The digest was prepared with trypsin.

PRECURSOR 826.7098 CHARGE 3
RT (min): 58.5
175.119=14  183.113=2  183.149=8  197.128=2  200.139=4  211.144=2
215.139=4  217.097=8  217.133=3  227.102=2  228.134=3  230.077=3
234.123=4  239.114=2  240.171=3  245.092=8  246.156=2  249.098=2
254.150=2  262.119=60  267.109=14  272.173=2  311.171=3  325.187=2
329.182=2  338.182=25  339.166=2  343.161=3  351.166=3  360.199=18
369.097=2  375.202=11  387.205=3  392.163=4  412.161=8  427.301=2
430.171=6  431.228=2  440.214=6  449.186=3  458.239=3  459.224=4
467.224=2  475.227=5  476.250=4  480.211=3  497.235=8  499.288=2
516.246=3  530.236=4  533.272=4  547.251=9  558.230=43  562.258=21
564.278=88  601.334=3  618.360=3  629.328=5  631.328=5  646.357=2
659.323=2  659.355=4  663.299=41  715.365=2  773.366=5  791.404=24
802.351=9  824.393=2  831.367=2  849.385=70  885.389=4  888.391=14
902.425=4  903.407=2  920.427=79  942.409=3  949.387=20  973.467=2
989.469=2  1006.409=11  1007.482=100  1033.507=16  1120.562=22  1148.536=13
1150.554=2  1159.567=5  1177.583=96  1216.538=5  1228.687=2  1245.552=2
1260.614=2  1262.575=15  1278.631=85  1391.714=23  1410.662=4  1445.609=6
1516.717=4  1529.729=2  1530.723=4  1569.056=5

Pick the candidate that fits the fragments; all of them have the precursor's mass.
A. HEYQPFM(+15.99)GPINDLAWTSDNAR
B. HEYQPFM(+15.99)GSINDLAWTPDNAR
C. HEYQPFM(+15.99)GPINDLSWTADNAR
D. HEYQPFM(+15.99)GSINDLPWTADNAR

A, i.e. HEYQPFM(+15.99)GPINDLAWTSDNAR. b and y ions that find a matching peak: 20 for A, 12 for B, 17 for C and 11 for D.

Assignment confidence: 99%
Interpreted peaks: y1+ = 175.119 | a2+ = 239.114 | y2+ = 246.156 | b2-H2O+ = 249.098 | b2+ = 267.109 | internal PIN = 325.187 | internal IND = 343.161 | y3+ = 360.199 | internal PFM(+15.99) = 392.163 | b3-H2O+ = 412.161 | b3+ = 430.171 | internal PIND = 440.214 | internal PFM(+15.99)G = 449.186 | y4+ = 475.227 | a4+ = 530.236 | b4+ = 558.230 | y5+ = 562.258 | internal PFM(+15.99)GPI = 659.323 | y6+ = 663.299 | b6+ = 802.351 | y7-H2O+ = 831.367 | y7+ = 849.385 | b7-CH4SO+ = 885.389 | y8+ = 920.427 | b8-CH4SO+ = 942.409 | b7+ = 949.387 | b8+ = 1006.409 | y9+ = 1033.507 | y10+ = 1148.536 | b10+ = 1216.538 | y11-NH3+ = 1245.552 | y11+ = 1262.575 | b12+ = 1445.609 | y14+ = 1529.729 | y14+ iso1 = 1530.723
Probably mixed in: FNLTGLSEQVPEYR, 2+, precursor 826.92. Ions: b2+ = 262.119 | y2+ = 338.182 | b3+ = 375.202 | y3+ = 467.224 | b4+ = 476.250 | b5+ = 533.272 | y4+ = 564.278 | b6+ = 646.357 | y6+ = 791.404 | y8+ = 1007.482 | y9+ = 1120.562 | y10+ = 1177.583 | y11+ = 1278.631 | y12+ = 1391.714